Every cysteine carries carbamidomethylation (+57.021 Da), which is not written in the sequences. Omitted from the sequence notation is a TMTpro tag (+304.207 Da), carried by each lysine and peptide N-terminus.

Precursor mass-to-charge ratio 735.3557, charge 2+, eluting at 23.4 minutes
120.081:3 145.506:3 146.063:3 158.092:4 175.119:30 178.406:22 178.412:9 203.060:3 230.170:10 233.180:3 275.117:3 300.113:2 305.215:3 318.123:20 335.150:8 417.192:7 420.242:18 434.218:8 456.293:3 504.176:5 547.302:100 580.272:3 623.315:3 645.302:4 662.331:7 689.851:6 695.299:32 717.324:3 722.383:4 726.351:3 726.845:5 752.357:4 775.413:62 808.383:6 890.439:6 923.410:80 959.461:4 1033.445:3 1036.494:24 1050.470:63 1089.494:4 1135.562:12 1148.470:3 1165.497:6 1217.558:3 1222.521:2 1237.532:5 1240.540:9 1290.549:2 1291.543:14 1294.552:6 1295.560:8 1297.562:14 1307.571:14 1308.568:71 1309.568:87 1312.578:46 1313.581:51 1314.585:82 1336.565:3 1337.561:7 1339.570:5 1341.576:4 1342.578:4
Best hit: DCDLDIVCR [99%]
Mass error: -0.4 ppm
Intensity explained: 49%
Cleavages seen: 8 of 8
Taxon: Homo sapiens
Measured neutral mass: 1468.697 Da
Annotation: y1-17 158.092, y1 175.119, intact tag 305.215, y2-17 318.123, y2 335.150, y3-17 417.192, b1 420.242, y3 434.218, int(CDLD) 504.176, y4 547.302, b2 580.272, y5-17 645.302, y5 662.331, b3 695.299, parent-18^2+ 726.351, parent-17^2+ 726.845, y6 775.413, b4 808.383, y7 890.439, b5 923.410, y8-17 1033.445, b6 1036.494, y8 1050.470, b7 1135.562

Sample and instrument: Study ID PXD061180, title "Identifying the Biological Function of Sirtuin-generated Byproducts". The sample was obtained from Homo sapiens. Sample conditions: strain: HCT116; material: cell lysate; extract: soluble fraction after 48-58 °C heat gradient; multiplexed treatments: water control, O-acetyl-ADP-ribose, ADP-ribose, nicotinamide, NAD, AMP (1 mM each). Peptides were produced with trypsin as the protease. Precursors were fragmented using HCD; instrument: Orbitrap Fusion Lumos.